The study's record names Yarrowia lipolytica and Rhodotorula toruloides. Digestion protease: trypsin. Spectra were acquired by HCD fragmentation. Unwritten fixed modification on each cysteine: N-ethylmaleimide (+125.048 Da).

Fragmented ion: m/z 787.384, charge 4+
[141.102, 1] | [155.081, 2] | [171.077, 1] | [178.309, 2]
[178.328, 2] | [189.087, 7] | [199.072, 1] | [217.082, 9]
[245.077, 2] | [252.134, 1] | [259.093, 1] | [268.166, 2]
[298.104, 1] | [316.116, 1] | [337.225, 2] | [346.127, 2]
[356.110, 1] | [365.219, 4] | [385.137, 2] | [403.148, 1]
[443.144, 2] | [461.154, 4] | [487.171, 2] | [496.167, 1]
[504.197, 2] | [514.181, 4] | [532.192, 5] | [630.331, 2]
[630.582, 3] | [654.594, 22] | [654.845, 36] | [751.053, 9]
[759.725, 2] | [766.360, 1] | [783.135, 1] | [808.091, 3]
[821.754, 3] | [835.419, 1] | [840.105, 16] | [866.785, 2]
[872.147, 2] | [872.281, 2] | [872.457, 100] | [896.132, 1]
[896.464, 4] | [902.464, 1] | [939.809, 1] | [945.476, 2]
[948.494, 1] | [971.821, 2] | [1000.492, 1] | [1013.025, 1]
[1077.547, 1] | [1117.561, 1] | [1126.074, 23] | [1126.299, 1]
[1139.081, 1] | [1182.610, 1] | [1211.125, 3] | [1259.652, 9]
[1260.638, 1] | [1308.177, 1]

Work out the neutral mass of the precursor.
With 1.00728 as the proton mass, (m/z − 1.00728) × 4 = 3145.507 Da.

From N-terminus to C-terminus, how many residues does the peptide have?
The peptide has 27 residues.

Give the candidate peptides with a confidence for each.
SEEDAPPGLPEELLRPLSPSHEQNYWR - near certain, 99%

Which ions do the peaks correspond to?
155.08 PG internal; 189.09 a2+; 199.07 b2-H2O+; 217.08 b2+; 245.08 ED internal; 252.13 PPG internal; 259.09 EE internal; 268.17 PGL internal; 298.10 EDA-H2O internal; 316.12 EDA internal; 346.13 b3+; 365.22 PPGL internal; 443.14 b4-H2O+; 461.15 b4+; 504.20 a5+; 514.18 b5-H2O+; 532.19 b5+; 751.05 y18+++; 783.14 prec-NH3++++; 835.42 y13++; 840.11 y21+++; 872.46 y22+++; 896.13 y23+++; 948.49 y15++; 1013.03 y16++; 1077.55 y17++; 1117.56 b21-H2O++; 1126.07 y18++; 1182.61 y19++; 1211.13 y20++; 1259.65 y21++; 1308.18 y22++